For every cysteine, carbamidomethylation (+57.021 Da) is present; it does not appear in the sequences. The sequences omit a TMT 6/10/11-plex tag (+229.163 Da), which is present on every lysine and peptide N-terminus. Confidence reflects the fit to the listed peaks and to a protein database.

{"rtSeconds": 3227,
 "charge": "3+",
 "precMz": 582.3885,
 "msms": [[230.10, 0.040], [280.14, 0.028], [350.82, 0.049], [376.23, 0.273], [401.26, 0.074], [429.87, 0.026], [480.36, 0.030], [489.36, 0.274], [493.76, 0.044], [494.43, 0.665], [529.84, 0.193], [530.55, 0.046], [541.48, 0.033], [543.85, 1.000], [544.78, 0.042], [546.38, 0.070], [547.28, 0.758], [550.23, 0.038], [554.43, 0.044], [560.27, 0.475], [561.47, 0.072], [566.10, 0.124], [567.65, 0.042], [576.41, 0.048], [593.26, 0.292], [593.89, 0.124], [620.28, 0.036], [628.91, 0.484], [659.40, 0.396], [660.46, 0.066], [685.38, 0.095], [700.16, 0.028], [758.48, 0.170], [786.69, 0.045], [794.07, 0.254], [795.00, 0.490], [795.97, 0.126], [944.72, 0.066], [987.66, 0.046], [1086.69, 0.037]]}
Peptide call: KLTGEVVALK (almost certain)
Elemental formula: C72[13C]12H148N15[15N]3O20; Calculated monoisotopic mass: 1744.1431 Da; Matched intensity: 62%; Bonds covered: 8 of 9; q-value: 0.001; Cleavage: one end was not made by the enzyme; Residues the ladder does not order: K1-L2
Assignments: 350.82 b2²⁺; 376.23 y1; 401.26 b3²⁺; 429.87 b4²⁺; 489.36 y2; 494.43 b5²⁺; 543.85 b6²⁺; 560.27 y3; 576.41 prec-H2O³⁺; 593.26 b7²⁺; 628.91 b8²⁺; 659.40 y4; 660.46 y4+i; 685.38 b9²⁺; 758.48 y5; 987.66 b5; 1086.69 b6

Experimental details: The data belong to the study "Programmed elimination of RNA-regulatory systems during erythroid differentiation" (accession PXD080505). The study covers Homo sapiens and Mus musculus. Experimental condition: material: sorted blood reticulocytes; method: TMT multiplexed, SPS-MS3 with FAIMS; fraction: BPRP fraction 06. The peptides result from digestion with trypsin. Which fragmentation method? CID. Fragment masses are of low resolution, good to about 0.5 m/z.